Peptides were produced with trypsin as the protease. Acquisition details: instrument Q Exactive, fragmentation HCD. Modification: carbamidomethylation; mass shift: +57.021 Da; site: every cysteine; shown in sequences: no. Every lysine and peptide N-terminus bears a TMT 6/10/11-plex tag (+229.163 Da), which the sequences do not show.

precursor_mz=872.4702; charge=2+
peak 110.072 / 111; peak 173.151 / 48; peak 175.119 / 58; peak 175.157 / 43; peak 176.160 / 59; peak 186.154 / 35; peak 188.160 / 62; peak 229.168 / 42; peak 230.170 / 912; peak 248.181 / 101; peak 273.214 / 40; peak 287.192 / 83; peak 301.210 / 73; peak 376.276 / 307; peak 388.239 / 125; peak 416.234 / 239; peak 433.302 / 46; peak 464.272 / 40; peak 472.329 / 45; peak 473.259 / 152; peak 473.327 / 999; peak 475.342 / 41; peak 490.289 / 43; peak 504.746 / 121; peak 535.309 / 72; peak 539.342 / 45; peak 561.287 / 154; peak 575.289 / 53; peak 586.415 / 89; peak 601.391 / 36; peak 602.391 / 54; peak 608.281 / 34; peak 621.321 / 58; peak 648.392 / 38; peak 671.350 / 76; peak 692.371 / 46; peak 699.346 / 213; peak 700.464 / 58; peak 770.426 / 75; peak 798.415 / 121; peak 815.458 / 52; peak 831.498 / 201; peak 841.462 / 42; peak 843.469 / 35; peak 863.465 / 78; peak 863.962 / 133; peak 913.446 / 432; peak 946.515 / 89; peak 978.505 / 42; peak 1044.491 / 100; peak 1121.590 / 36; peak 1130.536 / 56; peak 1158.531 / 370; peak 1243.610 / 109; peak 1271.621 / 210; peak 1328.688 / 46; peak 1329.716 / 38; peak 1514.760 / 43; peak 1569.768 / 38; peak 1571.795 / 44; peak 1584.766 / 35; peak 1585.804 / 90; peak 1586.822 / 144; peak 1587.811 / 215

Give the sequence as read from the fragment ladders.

The 2+ precursor ion, m/z 872.4702, has neutral mass 1742.926 Da.

We read the y series from the C-terminus, starting from water plus a proton (19.018):
y1 376.276: +357.258 = K(+229.16)
y2 473.327: +97.051 = P
y3 586.415: +113.088 = L/I
y4 700.464: +114.049 = N
y5 831.498: +131.034 = M
y6 946.515: +115.017 = D
y? 1328.688: +382.173 = a gap that this step does not resolve
Delta mass, final y ion to intact peptide (MH+): 415.25 = a gap consistent with W, or A + D, or E + G, or S + V, after taking off the terminal +229.16

Reading the b ions from the N-terminus, with a proton (1.007) as the start:
b1 287.192: +286.185 = G with the terminal +229.16
b2 416.234: +129.042 = E
b3 473.259: +57.025 = G
b5 699.346: +226.087 = a gap consistent with E + P
b6 798.415: +99.069 = V
b7 913.446: +115.031 = D
b8 1044.491: +131.045 = M
b9 1158.531: +114.040 = N
b10 1271.621: +113.090 = L/I
MH+ minus water minus the last b ion: 454.30 = a gap consistent with K(+229.16) + P

Combined: GEG[226.087 Da]VDMNLPK. These steps give only the mass of each gap. Any L could be I.

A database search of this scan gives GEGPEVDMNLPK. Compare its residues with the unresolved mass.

PE weighs 226.095, for the gap of 226.087.
The peptide's calculated mass is 1742.928 Da.

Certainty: 0.99
Peaks accounted for:
- 230.170: whole tag
- 287.192: b1
- 376.276: y1
- 388.239: a2
- 416.234: b2
- 473.259: b3
- 473.327: y2
- 586.415: y3
- 699.346: b5
- 700.464: y4
- 770.426: a6
- 798.415: b6
- 831.498: y5
- 863.465: precursor-H2O^2
- 863.962: precursor-NH3^2
- 913.446: b7
- 946.515: y6
- 1044.491: b8
- 1130.536: a9
- 1158.531: b9
- 1271.621: b10
- 1328.688: y10